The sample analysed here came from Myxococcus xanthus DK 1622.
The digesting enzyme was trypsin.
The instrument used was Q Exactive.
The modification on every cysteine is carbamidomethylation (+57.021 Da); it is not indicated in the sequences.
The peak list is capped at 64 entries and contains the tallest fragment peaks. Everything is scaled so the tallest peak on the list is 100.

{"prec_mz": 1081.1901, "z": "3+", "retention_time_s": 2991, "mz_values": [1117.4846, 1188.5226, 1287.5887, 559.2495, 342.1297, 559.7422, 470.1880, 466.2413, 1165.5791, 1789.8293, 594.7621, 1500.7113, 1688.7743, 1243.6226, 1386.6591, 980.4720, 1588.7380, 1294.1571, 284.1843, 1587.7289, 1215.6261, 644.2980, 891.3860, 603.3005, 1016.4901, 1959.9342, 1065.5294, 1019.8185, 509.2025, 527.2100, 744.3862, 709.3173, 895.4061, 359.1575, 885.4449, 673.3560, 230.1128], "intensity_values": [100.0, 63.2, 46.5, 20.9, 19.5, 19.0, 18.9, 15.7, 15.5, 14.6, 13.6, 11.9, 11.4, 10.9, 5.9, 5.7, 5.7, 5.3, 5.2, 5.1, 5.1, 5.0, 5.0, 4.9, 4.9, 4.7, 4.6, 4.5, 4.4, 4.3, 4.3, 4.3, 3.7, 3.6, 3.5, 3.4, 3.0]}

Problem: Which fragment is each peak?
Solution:
| m/z | ion |
|---|---|
| 1117.4846 | y(9) |
| 1188.5226 | y(10) |
| 1287.5887 | y(11) |
| 559.2495 | y(9)^2+ |
| 342.1297 | internal-PDE |
| 470.1880 | internal-PDEQ |
| 466.2413 | y(4) |
| 1165.5791 | y(22)^2+ |
| 1789.8293 | y(16) |
| 594.7621 | y(10)^2+ |
| 1500.7113 | y(13) |
| 1688.7743 | y(15) |
| 1243.6226 | y(24)^2+ |
| 1386.6591 | y(12) |
| 980.4720 | y(18)^2+ |
| 1588.7380 | y(14) isotope |
| 1294.1571 | y(25)^2+ |
| 1587.7289 | y(14) |
| 644.2980 | y(11)^2+ |
| 891.3860 | y(7) |
| 603.3005 | y(5) |
| 1959.9342 | y(18) |
| 1065.5294 | y(20)^2+ |
| 509.2025 | b(6)-H2O |
| 527.2100 | b(6) |
| 359.1575 | internal-EQT |
| 230.1128 | internal-QT |

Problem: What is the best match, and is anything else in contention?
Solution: GGAPDEQTGVSLVAGLTTSNVVAPECQHGFSR (prob. 99%)